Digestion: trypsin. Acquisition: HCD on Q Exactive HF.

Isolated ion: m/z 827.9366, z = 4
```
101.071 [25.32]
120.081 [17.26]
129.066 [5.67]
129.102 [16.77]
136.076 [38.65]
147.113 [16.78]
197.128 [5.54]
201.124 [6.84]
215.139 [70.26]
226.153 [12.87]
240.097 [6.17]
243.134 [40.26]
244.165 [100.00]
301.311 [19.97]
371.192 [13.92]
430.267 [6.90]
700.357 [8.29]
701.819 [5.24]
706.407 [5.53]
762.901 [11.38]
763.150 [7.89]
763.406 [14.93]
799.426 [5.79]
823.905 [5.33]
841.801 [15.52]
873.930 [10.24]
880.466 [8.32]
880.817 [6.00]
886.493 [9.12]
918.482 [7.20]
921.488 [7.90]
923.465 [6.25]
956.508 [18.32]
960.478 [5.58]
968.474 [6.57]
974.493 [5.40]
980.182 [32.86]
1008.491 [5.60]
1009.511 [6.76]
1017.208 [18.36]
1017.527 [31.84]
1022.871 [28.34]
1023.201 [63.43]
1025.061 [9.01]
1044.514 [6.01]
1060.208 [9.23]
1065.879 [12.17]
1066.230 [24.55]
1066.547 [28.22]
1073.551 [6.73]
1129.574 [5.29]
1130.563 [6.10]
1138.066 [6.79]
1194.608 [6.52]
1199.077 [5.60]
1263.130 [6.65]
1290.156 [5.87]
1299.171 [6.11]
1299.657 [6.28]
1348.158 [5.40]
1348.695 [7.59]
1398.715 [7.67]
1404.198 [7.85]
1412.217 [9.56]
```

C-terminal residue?
K (lysine).

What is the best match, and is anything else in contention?
LEQANDDARTFYIIEREPLINTYISVPK
Confidence: very high
Close rivals: -

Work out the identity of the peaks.
147.113,y1
244.165,y2
430.267,y4
706.407,y6
921.488,y8
886.493,y15++
841.801,y21+++
918.482,y23+++
956.508,y24+++
980.182,y25+++
1022.871,y26+++
1065.879,y27+++
243.134,b2
371.192,b3
968.474,b16++
1138.066,b19++
1194.608,b20++
960.478,b24+++
129.102,y1-H2O
226.153,y2-H2O
1129.574,b19-NH3++
215.139,a2
197.128,VP internal
201.124,IS internal
101.071,imm. Q
120.081,imm. F
136.076,imm. Y
1023.201,y26+++ 13C

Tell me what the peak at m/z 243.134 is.
The peak at m/z 243.134 is b2: the first 2 residues (LE), charge 1+.

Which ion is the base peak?
The ion observed at m/z 244.165 is y2. It represents the last 2 residues (PK), charge 1+.